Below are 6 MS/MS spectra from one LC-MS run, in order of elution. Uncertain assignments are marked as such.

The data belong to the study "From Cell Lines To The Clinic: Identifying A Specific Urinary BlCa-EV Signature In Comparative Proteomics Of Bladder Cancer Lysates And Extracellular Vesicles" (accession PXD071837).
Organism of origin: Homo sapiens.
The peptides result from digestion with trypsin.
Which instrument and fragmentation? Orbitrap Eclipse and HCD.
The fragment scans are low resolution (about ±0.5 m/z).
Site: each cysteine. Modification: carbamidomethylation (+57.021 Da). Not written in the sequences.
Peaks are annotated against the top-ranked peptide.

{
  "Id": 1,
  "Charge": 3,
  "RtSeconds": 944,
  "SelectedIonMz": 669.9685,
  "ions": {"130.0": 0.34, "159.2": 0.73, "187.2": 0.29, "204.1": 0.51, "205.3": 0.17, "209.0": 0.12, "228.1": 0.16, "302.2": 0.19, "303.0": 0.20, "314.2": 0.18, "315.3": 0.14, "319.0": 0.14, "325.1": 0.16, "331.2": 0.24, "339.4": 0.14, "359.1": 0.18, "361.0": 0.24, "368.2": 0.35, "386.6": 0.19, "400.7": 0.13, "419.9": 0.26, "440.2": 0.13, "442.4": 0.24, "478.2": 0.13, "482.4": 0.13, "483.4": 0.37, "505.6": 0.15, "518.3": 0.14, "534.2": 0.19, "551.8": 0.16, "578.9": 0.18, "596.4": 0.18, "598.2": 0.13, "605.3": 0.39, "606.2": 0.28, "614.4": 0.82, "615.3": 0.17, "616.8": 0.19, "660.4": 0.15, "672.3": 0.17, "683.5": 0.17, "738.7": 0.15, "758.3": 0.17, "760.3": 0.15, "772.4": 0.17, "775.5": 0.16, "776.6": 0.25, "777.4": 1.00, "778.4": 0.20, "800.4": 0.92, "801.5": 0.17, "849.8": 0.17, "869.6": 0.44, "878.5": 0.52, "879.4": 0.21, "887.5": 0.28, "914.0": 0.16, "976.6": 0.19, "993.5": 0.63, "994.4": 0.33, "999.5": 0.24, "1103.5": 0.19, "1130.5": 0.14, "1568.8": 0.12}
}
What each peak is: y2 204.1; y3 319.0; y5 534.2; y6 605.3; y7^2 361.0; y8 777.4; y9 878.5; y10 993.5; b3 359.1; b6 614.4; b7 800.4; b7^2 400.7; b8 887.5; b10 1130.5; b11^2 616.8; y2-17 187.2; y3-17 302.2; y8-17 760.3; b8-18 869.6; a3 331.2; a7 772.4; immonium W 159.2; b6 iso1 615.3; y8 iso1 778.4; b7 iso1 801.5; y9 iso1 879.4; y10 iso1 994.4
Top hit: KTEPSAWSQDTGDANTN(+0.98)GK (very strong, 99%)
Mods: deamidation on N17
Matched intensity: 58%

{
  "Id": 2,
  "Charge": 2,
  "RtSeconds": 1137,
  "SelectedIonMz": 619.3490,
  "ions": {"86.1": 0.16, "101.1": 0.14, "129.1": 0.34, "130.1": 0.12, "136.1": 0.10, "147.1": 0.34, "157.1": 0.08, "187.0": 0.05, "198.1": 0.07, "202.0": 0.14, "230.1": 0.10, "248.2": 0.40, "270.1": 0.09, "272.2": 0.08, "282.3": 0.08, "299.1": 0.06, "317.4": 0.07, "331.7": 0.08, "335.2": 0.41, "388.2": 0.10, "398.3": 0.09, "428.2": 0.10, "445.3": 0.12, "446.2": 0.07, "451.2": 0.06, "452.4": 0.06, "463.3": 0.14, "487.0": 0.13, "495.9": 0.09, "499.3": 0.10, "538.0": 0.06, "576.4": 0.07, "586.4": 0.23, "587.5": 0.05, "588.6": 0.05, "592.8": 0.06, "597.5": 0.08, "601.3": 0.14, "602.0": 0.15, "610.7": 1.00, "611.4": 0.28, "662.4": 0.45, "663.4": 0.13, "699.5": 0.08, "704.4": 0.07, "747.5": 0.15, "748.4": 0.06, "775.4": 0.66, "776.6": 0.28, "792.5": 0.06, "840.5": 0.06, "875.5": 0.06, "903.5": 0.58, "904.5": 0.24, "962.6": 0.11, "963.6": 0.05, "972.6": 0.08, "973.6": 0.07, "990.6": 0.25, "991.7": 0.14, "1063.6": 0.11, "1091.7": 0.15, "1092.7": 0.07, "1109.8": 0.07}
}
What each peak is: y1 147.1; y2 248.2; y3 335.2; y4 463.3; y5 576.4; y7 840.5; b2 270.1; b3 398.3; b4 499.3; b5 662.4; b6 775.4; b7 903.5; b8 990.6; b8^2 495.9; b9 1091.7; y4-18 445.3; b8-18 972.6; a1 129.1; a7 875.5; a8 962.6; y9-18 or a9 1063.6; precursor-18^2 610.7; immonium L/I 86.1; immonium Y 136.1; b5 iso1 663.4; b6 iso1 776.6; b7 iso1 904.5; b8 iso1 991.7; b9 iso1 1092.7
Top hit: RIQTYLQSTK (very strong, 99%)
Mods: none
Matched intensity: 67%

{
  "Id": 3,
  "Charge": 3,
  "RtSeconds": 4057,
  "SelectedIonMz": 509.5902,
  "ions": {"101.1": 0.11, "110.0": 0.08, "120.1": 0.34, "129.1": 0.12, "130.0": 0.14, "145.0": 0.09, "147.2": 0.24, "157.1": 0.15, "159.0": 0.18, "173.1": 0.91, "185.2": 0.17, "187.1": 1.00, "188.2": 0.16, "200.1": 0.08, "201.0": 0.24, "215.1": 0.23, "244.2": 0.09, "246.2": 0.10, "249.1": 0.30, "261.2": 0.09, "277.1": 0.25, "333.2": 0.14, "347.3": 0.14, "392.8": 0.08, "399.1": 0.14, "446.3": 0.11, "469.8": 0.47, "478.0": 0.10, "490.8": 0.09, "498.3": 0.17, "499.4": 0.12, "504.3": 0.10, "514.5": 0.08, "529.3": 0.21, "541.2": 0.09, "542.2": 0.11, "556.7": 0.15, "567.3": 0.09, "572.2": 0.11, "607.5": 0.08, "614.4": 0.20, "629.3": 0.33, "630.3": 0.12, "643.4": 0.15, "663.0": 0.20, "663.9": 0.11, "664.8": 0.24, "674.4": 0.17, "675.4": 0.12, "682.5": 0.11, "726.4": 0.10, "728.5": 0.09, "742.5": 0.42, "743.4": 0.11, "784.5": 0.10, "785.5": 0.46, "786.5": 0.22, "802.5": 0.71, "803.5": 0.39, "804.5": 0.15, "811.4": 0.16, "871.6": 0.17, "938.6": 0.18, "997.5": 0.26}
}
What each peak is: y3 399.1; y4 498.3; y5 629.3; y6 728.5; y7 785.5; y10^2 572.2; b2 185.2; b7 742.5; immonium H 110.0; immonium W 159.0; y5 iso1 630.3; b7 iso1 743.4; y7 iso1 786.5
Top hit: LAQAN(+0.98)GWGVMVSHR (very strong, 99%)
Mods: deamidation on N5
Matched intensity: 20%

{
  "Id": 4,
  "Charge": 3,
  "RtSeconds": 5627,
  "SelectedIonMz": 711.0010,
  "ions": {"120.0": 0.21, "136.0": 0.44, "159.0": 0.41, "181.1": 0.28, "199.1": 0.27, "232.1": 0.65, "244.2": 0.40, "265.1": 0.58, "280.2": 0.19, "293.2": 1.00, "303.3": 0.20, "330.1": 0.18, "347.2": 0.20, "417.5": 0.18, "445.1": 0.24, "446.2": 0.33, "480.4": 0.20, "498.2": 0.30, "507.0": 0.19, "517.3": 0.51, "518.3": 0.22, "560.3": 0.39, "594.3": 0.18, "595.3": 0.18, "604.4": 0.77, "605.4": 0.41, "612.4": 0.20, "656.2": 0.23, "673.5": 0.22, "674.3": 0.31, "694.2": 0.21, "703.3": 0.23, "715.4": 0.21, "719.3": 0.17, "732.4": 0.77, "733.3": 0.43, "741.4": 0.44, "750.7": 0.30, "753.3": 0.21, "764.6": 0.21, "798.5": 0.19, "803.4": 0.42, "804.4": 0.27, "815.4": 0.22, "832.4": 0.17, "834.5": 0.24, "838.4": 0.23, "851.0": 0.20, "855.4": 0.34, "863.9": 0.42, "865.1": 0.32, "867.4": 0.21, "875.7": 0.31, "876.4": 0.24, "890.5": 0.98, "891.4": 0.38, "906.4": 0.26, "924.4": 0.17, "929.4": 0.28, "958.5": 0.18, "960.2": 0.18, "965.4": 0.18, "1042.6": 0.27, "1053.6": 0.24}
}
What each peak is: y2 244.2; y5^2 265.1; y7 741.4; y8 855.4; y14^2 750.7; y15^2 815.4; y18^2 929.4; b8 832.4; y8-17 838.4; immonium W 159.0
Top hit: CIAVGESDGSIWNPDGIDPK via the M+1 peak (very weak, 30%); else something unlisted (moderate, 70%)

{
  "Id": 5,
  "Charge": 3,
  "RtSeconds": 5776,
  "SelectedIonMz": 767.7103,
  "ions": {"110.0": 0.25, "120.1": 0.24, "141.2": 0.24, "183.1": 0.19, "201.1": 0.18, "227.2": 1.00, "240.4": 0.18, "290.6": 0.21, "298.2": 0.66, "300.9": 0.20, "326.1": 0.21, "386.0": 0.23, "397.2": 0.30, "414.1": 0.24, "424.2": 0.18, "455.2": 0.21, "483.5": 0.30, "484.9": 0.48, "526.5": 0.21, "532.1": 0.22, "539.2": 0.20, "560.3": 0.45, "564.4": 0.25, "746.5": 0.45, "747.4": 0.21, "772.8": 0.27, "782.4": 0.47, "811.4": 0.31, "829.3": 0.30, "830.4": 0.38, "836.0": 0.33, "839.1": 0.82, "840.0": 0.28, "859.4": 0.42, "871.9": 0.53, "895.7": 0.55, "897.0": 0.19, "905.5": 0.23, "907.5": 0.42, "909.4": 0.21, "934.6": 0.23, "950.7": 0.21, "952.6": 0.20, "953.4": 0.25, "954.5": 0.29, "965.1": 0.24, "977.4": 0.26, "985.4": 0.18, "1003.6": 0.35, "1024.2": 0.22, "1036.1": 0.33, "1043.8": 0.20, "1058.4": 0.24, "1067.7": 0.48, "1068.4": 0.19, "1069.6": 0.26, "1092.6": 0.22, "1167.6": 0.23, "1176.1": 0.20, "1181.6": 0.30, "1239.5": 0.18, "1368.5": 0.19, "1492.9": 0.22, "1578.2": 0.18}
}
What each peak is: y4 560.3; y7 829.3; y13^2 746.5; y14^2 782.4; y15^2 839.1; y16^2 895.7; y17^2 953.4; b3 298.2; b4 397.2; b9 907.5; b17^2 871.9; a2 141.2; immonium H 110.0
Top hit: APEVNLN(+0.98)APDVDVHGPDWNLK (very weak, 30%); else APEVN(+0.98)LNAPDVDVHGPDWNLK (very weak, 15%); else something unlisted (weak, 55%)
These differ only in where the modification sits.

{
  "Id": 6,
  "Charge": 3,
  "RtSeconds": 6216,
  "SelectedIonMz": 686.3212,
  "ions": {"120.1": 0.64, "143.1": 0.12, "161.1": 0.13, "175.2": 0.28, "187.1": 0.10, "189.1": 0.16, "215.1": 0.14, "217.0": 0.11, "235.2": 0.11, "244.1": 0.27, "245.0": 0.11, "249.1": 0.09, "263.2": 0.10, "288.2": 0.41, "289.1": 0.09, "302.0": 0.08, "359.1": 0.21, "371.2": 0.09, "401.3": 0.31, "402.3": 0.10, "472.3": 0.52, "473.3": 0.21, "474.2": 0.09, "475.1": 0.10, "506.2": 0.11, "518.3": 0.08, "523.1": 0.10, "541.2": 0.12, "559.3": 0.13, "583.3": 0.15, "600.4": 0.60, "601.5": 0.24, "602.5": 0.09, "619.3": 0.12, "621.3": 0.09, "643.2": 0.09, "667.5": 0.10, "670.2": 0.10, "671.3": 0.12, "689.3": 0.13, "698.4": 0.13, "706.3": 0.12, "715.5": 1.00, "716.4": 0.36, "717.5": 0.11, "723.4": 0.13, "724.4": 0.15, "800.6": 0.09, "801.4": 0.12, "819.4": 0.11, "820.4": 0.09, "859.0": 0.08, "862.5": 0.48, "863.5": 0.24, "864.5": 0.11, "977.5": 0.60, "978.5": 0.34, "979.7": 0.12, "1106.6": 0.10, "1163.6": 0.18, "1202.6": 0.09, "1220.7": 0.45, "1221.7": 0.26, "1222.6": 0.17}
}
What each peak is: y1 175.2; y2 288.2; y3 401.3; y4 472.3; y5 600.4; y6 715.5; y7 862.5; y8 977.5; y9 1106.6; y10 1163.6; y11 1220.7; y12^2 667.5; b2 189.1; b7 724.4; y6-17 698.4; y11-18 1202.6; b6-18 559.3; b7-18 706.3; b8-18 819.4; a2 161.1; immonium F 120.1; y3 iso1 402.3; y4 iso1 473.3; y5 iso1 601.5; y6 iso1 716.4; y7 iso1 863.5; y8 iso1 978.5; y11 iso1 1221.7
Top hit: STN(+0.98)GDTFLGGEDFDQALLR (very strong, 98%)
Mods: deamidation on N3
Matched intensity: 67%